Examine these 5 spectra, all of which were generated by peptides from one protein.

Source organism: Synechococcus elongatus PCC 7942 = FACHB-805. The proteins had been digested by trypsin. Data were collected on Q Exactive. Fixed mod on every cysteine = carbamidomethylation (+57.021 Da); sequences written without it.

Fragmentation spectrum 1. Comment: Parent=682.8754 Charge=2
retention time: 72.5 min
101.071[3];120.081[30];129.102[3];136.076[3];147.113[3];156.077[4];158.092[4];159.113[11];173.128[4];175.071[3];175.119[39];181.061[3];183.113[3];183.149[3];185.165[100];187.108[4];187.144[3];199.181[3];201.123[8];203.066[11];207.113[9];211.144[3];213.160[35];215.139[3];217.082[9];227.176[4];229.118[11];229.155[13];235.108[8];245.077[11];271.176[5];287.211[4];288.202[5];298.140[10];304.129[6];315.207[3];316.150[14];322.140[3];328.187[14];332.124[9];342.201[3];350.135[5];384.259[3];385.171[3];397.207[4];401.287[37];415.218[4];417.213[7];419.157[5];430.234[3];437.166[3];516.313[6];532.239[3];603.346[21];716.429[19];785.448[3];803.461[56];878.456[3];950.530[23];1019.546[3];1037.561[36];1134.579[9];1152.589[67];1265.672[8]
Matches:
1. VLDSFSLSDLLR - 99%
Peak identities: 185.165 [a2], 1152.589 [y10], 803.461 [y7], 175.119 [y1], 401.287 [y3], 1037.561 [y9], 213.160 [b2], 120.081 [F immonium], 950.530 [y8], 603.346 [y5], 716.429 [y6], 316.150 [internal-LDS], 328.187 [b3], 203.066 [internal-DS], 229.118 [internal-LD], 298.140 [internal-LDS-H2O], 332.124 [internal-DSF-H2O], 1134.579 [y10-H2O], 207.113 [internal-SF-CO], 201.123 [internal-SL], 235.108 [internal-SF], 1265.672 [y11], 516.313 [y4], 304.129 [internal-SFS-H2O], 350.135 [internal-DSF], 271.176 [y2-NH3], 288.202 [y2], 173.128 [internal-SL-CO], 227.176 [internal-LL], 397.207 [b4-H2O], 158.092 [y1-NH3], 415.218 [b4], 1019.546 [y9-H2O], 175.071 [internal-DS-CO], 322.140 [internal-SFS], 437.166 [internal-DSFS], 183.113 [internal-SL-H2O], 384.259 [y3-NH3], 785.448 [y7-H2O], 342.201 [internal-DLL], 199.181 [internal-LL-CO]

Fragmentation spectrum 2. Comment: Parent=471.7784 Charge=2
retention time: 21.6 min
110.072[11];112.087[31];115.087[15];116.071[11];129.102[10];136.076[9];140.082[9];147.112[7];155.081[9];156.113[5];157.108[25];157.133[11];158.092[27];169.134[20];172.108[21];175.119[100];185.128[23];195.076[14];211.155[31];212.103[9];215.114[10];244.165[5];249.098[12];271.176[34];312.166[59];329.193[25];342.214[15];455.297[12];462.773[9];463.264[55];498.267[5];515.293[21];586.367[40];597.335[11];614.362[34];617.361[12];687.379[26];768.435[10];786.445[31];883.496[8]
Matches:
1. RVSTAVPGR - 99%
Peak identities: 175.119 [y1], 312.166 [y3-NH3], 463.264 [parent-NH3 2+], 586.367 [a6], 614.362 [b6], 786.445 [y8], 112.087 [R-NH3 immonium], 158.092 [y1-NH3], 687.379 [y7], 157.108 [y1-H2O], 329.193 [y3], 515.293 [b5], 597.335 [b6-NH3], 215.114 [y2-NH3], 768.435 [b8], 155.081 [internal-PG], 462.773 [parent-H2O 2+], 498.267 [b5-NH3]

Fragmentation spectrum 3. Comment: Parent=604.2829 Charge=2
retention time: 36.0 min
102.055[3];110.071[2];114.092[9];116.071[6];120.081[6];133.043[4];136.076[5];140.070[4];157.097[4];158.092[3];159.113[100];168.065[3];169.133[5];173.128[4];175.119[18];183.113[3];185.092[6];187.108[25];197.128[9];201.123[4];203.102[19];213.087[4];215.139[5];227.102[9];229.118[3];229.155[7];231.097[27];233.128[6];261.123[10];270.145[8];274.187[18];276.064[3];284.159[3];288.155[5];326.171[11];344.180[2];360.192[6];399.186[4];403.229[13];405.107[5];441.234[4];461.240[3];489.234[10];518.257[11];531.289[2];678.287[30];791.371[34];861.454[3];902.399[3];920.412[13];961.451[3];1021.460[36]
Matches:
1. SVTELCDEVR - 99%
Peak identities: 159.113 [a2], 1021.460 [y8], 791.371 [y6], 678.287 [y5], 231.097 [internal-TE], 187.108 [b2], 203.102 [internal-TE-CO], 175.119 [y1], 274.187 [y2], 920.412 [y7], 403.229 [y3], 326.171 [internal-TEL-H2O], 518.257 [y4], 270.145 [b3-H2O], 288.155 [b3], 405.107 [internal-CDE], 133.043 [C(cam) immonium], 173.128 [internal-VT-CO], 201.123 [internal-VT], 399.186 [b4-H2O], 213.087 [internal-TE-H2O], 229.118 [internal-EV], 902.399 [y7-H2O], 102.055 [E immonium], 158.092 [y1-NH3], 276.064 [internal-CD], 183.113 [internal-VT-H2O], 344.180 [internal-TEL]

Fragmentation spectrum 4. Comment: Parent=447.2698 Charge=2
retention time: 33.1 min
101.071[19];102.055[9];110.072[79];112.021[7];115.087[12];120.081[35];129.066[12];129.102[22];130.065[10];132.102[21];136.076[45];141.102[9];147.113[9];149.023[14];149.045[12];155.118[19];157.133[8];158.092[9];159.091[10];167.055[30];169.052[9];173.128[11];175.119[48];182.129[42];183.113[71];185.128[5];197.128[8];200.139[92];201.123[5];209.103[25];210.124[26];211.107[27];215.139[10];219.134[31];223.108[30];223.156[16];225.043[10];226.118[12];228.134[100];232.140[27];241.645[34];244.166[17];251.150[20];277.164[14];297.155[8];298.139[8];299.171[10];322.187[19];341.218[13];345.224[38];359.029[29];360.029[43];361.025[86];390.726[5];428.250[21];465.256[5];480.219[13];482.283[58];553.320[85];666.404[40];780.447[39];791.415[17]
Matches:
1. INLAHIGR - 99%
Peak identities: 228.134 [b2], 200.139 [a2], 553.320 [y5], 110.072 [H immonium], 482.283 [y4], 175.119 [y1], 666.404 [y6], 780.447 [y7], 345.224 [y3], 241.645 [y4 2+], 211.107 [b2-NH3], 232.140 [y2], 210.124 [b2-H2O], 209.103 [internal-AH], 251.150 [internal-HI], 322.187 [internal-LAH], 223.156 [internal-HI-CO], 277.164 [y5 2+], 341.218 [b3], 299.171 [internal-NLA], 158.092 [y1-NH3], 157.133 [internal-LA-CO], 465.256 [y4-NH3], 185.128 [internal-LA], 390.726 [y7 2+]

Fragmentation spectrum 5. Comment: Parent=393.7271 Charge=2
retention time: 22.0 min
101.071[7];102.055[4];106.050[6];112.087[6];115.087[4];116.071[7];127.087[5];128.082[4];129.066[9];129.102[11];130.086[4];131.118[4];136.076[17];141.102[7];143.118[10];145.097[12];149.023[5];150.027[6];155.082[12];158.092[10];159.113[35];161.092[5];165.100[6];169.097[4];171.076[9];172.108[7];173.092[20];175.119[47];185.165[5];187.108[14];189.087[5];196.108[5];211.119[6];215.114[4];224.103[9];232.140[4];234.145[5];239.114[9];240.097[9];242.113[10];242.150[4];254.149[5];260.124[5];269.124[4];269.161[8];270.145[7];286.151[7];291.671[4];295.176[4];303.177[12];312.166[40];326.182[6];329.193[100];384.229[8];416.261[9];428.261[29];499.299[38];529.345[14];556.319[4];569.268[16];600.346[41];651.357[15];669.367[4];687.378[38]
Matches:
1. VSTAVPGR - 99%
Peak identities: 329.193 [y3], 175.119 [y1], 600.346 [y6], 312.166 [y3-NH3], 687.378 [y7], 499.299 [y5], 159.113 [a2], 428.261 [y4], 173.092 [internal-TA], 187.108 [b2], 145.097 [internal-TA-CO], 155.082 [internal-PG], 158.092 [y1-NH3], 242.113 [internal-STA-H2O], 171.076 [internal-ST-H2O], 270.145 [b3-H2O], 112.087 [R-NH3 immonium], 161.092 [internal-ST-CO], 254.149 [internal-VPG], 260.124 [internal-STA], 189.087 [internal-ST], 127.087 [internal-PG-CO], 669.367 [y7-H2O], 232.140 [y2], 169.097 [b2-H2O], 215.114 [y2-NH3], 291.671 [y6-H2O 2+]

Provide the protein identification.
Type IV pilus assembly protein PilM (Synpcc7942_2453, Q31KD6).

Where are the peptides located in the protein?
INLAHIGR (25-32), VLDSFSLSDLLR (57-68), RVSTAVPGR (80-88), VSTAVPGR (81-88), SVTELCDEVR (272-281).

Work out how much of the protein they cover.
The peptides cover 39 of the 359 residues, i.e. 11%.